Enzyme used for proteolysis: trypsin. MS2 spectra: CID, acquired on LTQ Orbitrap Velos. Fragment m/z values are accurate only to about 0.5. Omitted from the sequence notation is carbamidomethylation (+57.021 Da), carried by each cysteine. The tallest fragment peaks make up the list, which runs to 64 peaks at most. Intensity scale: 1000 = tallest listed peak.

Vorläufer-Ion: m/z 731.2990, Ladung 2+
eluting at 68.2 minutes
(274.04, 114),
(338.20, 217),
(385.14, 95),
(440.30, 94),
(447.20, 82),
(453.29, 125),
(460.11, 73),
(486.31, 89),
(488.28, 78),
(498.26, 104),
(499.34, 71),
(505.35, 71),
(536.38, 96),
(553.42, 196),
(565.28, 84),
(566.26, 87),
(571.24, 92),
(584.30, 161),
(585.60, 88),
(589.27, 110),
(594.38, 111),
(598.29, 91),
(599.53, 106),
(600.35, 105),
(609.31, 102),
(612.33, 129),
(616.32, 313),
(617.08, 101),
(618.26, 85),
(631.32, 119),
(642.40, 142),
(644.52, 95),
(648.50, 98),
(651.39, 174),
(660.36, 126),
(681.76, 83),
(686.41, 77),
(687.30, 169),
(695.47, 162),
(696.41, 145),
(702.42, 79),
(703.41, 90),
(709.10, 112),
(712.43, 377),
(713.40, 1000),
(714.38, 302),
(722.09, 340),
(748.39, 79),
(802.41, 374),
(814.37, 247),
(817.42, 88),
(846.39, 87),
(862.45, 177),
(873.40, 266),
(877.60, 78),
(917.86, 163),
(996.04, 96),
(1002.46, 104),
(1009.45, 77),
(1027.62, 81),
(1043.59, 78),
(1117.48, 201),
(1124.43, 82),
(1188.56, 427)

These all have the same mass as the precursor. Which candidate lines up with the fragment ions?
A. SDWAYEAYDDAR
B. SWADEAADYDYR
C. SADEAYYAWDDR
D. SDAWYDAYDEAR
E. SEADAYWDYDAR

Chosen: B (SWADEAADYDYR). Matched b and y ions by option: 3 for A, 17 for B, 4 for C, 6 for D and 1 for E.

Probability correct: 99%
Fragment matches: b2 = 274.04, y2 = 338.20, y3 = 453.29, b4 = 460.11, b5-18 = 571.24, b5 = 589.27, y4-18 = 598.29, y4 = 616.32, b6 = 660.36, b7-18 or y5-18 = 713.40, precursor-18(2+) = 722.09, y6 = 802.41, b8 = 846.39, y7 = 873.40, y8 = 1002.46, b9 = 1009.45, y9 = 1117.48, b10 = 1124.43, y10 = 1188.56